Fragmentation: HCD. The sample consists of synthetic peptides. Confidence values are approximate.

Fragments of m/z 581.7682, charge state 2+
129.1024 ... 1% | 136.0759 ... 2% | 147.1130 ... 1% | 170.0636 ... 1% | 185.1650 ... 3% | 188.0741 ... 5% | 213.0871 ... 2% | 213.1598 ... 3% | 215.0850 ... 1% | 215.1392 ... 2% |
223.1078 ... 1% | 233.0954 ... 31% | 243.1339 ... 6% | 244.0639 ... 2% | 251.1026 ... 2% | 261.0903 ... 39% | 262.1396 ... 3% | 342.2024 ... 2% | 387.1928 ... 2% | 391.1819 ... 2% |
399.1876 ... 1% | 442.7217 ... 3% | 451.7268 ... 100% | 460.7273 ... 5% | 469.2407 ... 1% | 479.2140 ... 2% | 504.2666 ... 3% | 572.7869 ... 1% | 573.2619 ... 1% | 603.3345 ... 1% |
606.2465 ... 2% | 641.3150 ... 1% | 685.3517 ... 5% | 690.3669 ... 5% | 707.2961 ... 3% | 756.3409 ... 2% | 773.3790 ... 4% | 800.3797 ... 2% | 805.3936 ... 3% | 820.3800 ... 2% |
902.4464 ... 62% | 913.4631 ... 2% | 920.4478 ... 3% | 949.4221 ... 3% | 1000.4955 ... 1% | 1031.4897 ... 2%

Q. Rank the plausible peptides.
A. MEPDSVIEDK
Reliability: confident

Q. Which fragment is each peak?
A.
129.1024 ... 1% y1-H2O | 136.0759 ... 2% ? | 147.1130 ... 1% y1 | 170.0636 ... 1% ? | 185.1650 ... 3% int. VI-CO | 188.0741 ... 5% ? | 213.0871 ... 2% int. PD | 213.1598 ... 3% int. VI | 215.0850 ... 1% ? | 215.1392 ... 2% int. IE-CO |
223.1078 ... 1% ? | 233.0954 ... 31% a2 | 243.1339 ... 6% int. IE | 244.0639 ... 2% ? | 251.1026 ... 2% ? | 261.0903 ... 39% b2 | 262.1396 ... 3% y2 | 342.2024 ... 2% int. VIE | 387.1928 ... 2% ? | 391.1819 ... 2% y3 |
399.1876 ... 1% int. PDSV | 442.7217 ... 3% y8-H2O++ | 451.7268 ... 100% y8++ | 460.7273 ... 5% ? | 469.2407 ... 1% ? | 479.2140 ... 2% ? | 504.2666 ... 3% y4 | 572.7869 ... 1% ? | 573.2619 ... 1% ? | 603.3345 ... 1% y5 |
606.2465 ... 2% ? | 641.3150 ... 1% int. PDSVIE | 685.3517 ... 5% ? | 690.3669 ... 5% y6 | 707.2961 ... 3% ? | 756.3409 ... 2% ? | 773.3790 ... 4% ? | 800.3797 ... 2% ? | 805.3936 ... 3% y7 | 820.3800 ... 2% ? |
902.4464 ... 62% y8 | 913.4631 ... 2% ? | 920.4478 ... 3% ? | 949.4221 ... 3% ? | 1000.4955 ... 1% ? | 1031.4897 ... 2% y9

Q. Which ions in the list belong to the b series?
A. b2.

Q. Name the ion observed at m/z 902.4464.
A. m/z 902.4464 is y8: the last 8 residues (PDSVIEDK), charge 1+.

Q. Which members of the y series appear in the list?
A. y1, y2, y3, y4, y5, y6, y7, y8 and y9.

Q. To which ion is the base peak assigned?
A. Assignment for m/z 451.7268: y8++, i.e. the last 8 residues (PDSVIEDK), charge 2+.